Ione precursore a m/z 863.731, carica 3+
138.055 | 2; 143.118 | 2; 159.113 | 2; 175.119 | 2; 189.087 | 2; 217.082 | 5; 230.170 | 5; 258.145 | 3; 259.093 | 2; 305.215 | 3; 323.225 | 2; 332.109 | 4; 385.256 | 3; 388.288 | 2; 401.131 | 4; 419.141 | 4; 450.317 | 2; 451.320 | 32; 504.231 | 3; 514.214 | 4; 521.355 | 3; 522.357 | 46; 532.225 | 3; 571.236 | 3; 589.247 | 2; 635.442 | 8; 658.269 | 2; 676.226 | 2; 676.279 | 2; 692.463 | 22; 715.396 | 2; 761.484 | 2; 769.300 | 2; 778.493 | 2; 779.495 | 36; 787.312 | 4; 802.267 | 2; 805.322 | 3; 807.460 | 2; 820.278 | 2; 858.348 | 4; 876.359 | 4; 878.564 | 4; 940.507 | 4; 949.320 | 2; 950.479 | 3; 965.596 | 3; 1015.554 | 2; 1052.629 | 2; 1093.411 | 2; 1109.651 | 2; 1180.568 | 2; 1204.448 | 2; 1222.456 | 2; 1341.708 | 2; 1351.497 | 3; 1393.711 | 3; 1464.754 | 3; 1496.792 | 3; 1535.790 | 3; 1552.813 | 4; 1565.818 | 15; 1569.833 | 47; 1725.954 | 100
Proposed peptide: SEDSLGSEAGC[Carbamidomethyl]EEEGSSVSGLAK[TMTpro] [high]
Formula: C97[13C]7H170N26[15N]2O46S | Explained intensity: 50% | Bond coverage: 20 of 22 | Neutral mass: 2588.171 Da | Residues whose order the peaks leave open: S1-E2, G10-C11
Labelled peaks:
ion	m/z
a2	189.087
b2	217.082
internal-SLG	258.145
internal-EE	259.093
tag ion	305.215
b3	332.109
b4-18	401.131
b4	419.141
y1	451.320
a5	504.231
b5-18	514.214
y2	522.357
b5	532.225
b6-18	571.236
b6	589.247
y3	635.442
b7-18	658.269
b7	676.279
y4	692.463
y5-18	761.484
y5	779.495
b8-18	787.312
b8	805.322
b9-18	858.348
b9	876.359
y6	878.564
y7	965.596
y8	1052.629
b11	1093.411
y9	1109.651
b12-18	1204.448
b12	1222.456
b13	1351.497

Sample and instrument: The sample comes from Rattus norvegicus. Sample conditions: material: hippocampus; time: young adult (8 weeks old at start); tmt mix: ethanol gavage and water gavage rats; fraction: 1. Proteins were subjected to digestion with trypsin. Recorded on Q Exactive HF.